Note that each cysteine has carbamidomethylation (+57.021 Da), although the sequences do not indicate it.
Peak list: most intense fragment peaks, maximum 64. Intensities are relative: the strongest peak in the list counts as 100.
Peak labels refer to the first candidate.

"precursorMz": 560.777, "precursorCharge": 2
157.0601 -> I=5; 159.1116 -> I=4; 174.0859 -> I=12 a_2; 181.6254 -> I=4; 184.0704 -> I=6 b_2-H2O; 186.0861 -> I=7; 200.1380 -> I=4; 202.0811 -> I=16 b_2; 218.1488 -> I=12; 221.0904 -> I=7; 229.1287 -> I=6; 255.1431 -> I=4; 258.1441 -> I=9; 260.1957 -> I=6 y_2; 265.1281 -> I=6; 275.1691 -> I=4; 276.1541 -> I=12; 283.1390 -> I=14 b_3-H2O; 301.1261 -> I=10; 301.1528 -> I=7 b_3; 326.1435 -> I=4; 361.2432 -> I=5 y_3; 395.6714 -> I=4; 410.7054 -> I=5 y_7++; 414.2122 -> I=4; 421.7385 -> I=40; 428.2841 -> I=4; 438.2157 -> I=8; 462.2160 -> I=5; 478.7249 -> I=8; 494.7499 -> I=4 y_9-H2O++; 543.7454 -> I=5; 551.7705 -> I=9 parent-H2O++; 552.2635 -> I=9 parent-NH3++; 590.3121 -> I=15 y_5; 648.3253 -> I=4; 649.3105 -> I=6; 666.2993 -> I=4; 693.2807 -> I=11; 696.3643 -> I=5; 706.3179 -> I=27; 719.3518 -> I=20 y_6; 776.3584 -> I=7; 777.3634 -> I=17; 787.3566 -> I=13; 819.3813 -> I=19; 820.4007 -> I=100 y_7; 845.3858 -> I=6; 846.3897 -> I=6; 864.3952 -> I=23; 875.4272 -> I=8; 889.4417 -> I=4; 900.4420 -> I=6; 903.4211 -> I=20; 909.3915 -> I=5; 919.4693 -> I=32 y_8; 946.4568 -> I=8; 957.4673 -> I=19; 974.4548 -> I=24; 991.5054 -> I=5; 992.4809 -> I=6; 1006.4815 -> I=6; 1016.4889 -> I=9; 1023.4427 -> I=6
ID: NSVTENDTLK
Reliability: very strong, 99%
Chemical formula: C45H77N13O20
Calculated monoisotopic mass: 1119.5408 Da
Matched intensity: 37%
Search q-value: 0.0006
Protein: Uncharacterized membrane protein YGL140C (YGL140C, P53120)
Position in protein: 514-523
Precursor neutral mass: 1119.539 Da
Residues the ladder does not order: N1-S2, N6-D7, L9-K10
Another precursor seems to contribute: YDEREPLAK, 2+, precursor 560.78. Ions: 218.1488 -> y_2, 428.2841 -> y_4, 693.2807 -> b_5, 903.4211 -> b_7, 974.4548 -> b_8

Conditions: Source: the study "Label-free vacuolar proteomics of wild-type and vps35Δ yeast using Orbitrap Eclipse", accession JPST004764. The sample analysed here came from Saccharomyces cerevisiae. The sample: strain: BY4741; material: isolated vacuoles; genotype: vps35 deletion; time: stationary phase. The digest was prepared with trypsin. The instrument in this experiment was Orbitrap Eclipse; ions were fragmented by HCD.